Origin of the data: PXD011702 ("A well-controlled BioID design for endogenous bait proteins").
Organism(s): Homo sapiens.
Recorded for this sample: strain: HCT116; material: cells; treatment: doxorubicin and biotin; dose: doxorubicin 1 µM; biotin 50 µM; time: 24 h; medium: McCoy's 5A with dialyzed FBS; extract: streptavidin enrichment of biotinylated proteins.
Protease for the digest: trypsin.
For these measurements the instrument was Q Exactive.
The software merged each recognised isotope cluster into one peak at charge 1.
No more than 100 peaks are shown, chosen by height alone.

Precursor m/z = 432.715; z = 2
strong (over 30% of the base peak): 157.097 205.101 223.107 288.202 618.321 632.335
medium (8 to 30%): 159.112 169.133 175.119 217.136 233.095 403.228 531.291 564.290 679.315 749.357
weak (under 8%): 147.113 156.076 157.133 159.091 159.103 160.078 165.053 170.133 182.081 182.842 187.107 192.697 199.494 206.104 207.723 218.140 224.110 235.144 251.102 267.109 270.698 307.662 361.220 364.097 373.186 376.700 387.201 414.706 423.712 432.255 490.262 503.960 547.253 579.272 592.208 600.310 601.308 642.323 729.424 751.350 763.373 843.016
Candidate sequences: {"TMTQDLR": "99%"}
Mods: none
Matched intensity: 45%
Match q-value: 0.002
From protein: Nucleoprotein TPR (TPR, P12270)
Location: 762-768
Taxon: Homo sapiens
Neutral mass: 863.415 Da
Peptide ends: one end was not made by the enzyme
Stretches of unproven order: none
Peak labels: y1+ 175.119, y2+ 288.202, y3+ 403.228, y4+ 531.291, y5+ 632.335, y6+ 763.373, b2+ 233.095, y5-H2O++ 307.662, y6-H2O++ 373.186, a2+ 205.101, precursor-H2O++ 423.712, a2+ iso1 206.104